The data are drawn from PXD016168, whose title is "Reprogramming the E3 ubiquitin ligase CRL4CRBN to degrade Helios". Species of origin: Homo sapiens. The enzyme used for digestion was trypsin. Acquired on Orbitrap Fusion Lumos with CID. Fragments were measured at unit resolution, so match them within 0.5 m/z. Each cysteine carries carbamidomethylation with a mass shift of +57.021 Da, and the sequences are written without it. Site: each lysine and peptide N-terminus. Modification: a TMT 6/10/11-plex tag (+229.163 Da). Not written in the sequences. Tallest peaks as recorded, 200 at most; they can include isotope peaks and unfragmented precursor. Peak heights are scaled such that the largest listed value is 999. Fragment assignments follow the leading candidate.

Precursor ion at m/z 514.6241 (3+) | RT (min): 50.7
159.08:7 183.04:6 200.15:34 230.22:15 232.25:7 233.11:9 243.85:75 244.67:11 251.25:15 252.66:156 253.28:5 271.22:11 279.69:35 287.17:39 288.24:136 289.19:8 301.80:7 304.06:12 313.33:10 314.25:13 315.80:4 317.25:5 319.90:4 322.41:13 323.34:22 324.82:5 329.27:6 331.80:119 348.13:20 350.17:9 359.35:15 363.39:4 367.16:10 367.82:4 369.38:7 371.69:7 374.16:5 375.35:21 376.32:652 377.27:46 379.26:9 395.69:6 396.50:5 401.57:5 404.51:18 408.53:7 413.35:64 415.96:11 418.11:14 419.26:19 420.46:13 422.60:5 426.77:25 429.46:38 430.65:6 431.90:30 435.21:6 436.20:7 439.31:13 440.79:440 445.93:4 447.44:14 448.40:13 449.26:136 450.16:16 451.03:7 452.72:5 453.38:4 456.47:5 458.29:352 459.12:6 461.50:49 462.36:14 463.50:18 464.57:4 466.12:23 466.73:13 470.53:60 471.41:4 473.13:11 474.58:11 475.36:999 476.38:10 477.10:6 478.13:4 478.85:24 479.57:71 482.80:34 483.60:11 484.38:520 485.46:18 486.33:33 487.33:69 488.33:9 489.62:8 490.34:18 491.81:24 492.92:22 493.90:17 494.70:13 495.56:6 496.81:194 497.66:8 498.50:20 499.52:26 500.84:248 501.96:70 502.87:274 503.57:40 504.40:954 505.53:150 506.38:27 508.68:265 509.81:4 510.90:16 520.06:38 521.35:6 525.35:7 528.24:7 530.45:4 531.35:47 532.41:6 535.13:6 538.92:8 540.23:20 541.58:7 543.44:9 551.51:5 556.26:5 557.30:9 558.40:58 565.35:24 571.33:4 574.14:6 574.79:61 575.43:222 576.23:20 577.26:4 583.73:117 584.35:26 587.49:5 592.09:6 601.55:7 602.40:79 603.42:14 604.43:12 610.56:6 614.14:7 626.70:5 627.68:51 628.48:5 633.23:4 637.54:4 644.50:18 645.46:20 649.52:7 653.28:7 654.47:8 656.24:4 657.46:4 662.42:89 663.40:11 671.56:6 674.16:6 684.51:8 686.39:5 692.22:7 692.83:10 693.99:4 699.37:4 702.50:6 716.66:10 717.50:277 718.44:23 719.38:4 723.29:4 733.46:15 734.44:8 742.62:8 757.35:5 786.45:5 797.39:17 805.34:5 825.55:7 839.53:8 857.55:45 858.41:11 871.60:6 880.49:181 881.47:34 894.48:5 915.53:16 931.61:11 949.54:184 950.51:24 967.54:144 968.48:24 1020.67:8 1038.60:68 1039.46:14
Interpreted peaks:
* 376.32 = y1 +K
* 504.40 = y2 +Q
* 252.66 = y2^2
* 575.43 = y3 +A
* 288.24 = y3^2
* 662.42 = y4 +S
* 331.80 = y4^2
* 413.35 = y5^2 +Y
* 531.35 = b3 +STL
* 602.40 = b4 +A
* 717.50 = b5 +D
* 880.49 = b6 +Y
* 440.79 = b6^2
* 967.54 = b7 +S
* 484.38 = b7^2
* 1038.60 = b8 +A
* 583.73 = b9^2 +Q
* 486.33 = y2-H2O
* 487.33 = y2-NH3
* 558.40 = y3-NH3
* 949.54 = b7-H2O
* 475.36 = b7-H2O^2
* 508.68 = precursor-H2O^3
* 377.27 = y1+i
* 488.33 = y2-NH3+i
* 505.53 = y2+i
* 532.41 = b3+i
* 576.23 = y3+i
* 603.42 = b4+i
* 663.40 = y4+i
* 718.44 = b5+i
* 881.47 = b6+i
* 950.51 = b7-H2O+i
* 968.48 = b7+i
* 1039.46 = b8+i
Call: STLADYSAQK
Estimated probability: 0.99
Formula: C62[13C]8H114N14[15N]2O22 | Error: +0.1 ppm | Order taken from the database: S1-L3